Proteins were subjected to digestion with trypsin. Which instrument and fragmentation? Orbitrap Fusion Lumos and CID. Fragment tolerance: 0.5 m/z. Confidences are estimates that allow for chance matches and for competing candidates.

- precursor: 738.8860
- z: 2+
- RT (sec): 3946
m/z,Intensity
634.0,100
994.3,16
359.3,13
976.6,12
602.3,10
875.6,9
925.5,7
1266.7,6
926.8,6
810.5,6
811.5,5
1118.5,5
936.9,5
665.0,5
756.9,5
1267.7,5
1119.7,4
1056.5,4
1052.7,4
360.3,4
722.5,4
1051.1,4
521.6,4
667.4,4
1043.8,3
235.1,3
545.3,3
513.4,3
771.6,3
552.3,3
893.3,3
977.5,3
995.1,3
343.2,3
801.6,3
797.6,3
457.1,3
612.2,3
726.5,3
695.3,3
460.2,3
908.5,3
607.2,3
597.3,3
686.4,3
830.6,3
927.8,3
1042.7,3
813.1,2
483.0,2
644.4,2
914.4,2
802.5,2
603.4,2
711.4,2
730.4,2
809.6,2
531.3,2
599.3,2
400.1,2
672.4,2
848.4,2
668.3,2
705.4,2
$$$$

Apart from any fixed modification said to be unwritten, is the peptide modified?
No modification to report.

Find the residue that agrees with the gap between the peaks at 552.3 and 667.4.
The gap equals 115.1 and corresponds to aspartate (D), which has a residue mass of 115.0.

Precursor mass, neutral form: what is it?
1475.757 Da. Working: subtract the proton mass 1.00728 from the m/z, then multiply by 2.

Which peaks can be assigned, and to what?
359.3 y3, 545.3 y5, 602.3 y6, 810.5 y8, 925.5 y9, 1056.5 y10, 1266.7 y12, 634.0 y12²⁺, 552.3 b5, 667.4 b6, 875.6 b8, 1118.5 b11, 722.5 y7-NH3, 908.5 y9-NH3, 360.3 y3 isotope, 603.4 y6 isotope, 1119.7 b11 isotope, 1267.7 y12 isotope

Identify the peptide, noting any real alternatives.
1) PIPLMDAHGADALR [99%]

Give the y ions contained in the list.
y3, y5, y6, y8, y9, y10 and y12.

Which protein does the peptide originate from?
Isoleucine--tRNA ligase (ileS, A0A9X5LTS6), residues 647 to 660.

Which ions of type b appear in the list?
b5, b6, b8 and b11.